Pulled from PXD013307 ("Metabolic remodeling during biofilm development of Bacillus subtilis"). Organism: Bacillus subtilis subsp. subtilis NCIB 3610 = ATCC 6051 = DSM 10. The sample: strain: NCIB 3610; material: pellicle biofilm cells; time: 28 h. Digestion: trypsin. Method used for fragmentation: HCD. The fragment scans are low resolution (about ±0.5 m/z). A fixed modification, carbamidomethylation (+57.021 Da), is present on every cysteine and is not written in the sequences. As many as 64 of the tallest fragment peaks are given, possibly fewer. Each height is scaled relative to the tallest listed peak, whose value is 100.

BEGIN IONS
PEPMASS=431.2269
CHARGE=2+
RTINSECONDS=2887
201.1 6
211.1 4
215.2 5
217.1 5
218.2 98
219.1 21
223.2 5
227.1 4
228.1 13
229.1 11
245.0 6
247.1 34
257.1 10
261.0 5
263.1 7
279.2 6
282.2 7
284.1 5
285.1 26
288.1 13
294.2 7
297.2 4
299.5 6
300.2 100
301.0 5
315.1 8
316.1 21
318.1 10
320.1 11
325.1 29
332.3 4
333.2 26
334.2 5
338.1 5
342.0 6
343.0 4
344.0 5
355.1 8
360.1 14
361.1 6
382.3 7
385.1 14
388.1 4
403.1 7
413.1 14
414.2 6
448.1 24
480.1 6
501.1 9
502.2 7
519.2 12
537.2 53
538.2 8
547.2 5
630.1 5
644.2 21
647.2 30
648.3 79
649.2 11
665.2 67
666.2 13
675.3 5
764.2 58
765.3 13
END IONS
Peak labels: 218.2 = y2 | 333.2 = y3 | 480.1 = y4 | 537.2 = y5 | 665.2 = y6 | 764.2 = y7 | 325.1 = b3 | 382.3 = b4 | 644.2 = b6 | 201.1 = y2-NH3 | 315.1 = y3-H2O | 316.1 = y3-NH3 | 519.2 = y5-H2O | 297.2 = a3 | 538.2 = y5 13C | 666.2 = y6 13C | 765.3 = y7 13C
Plausible peptides:
* PVQGFDAK (confidence 99%)
Matched intensity: 43%; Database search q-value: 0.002; Protein: Malate dehydrogenase (mdh, P49814); Measured neutral mass: 860.439 Da; Residues the ladder does not order: A7-K8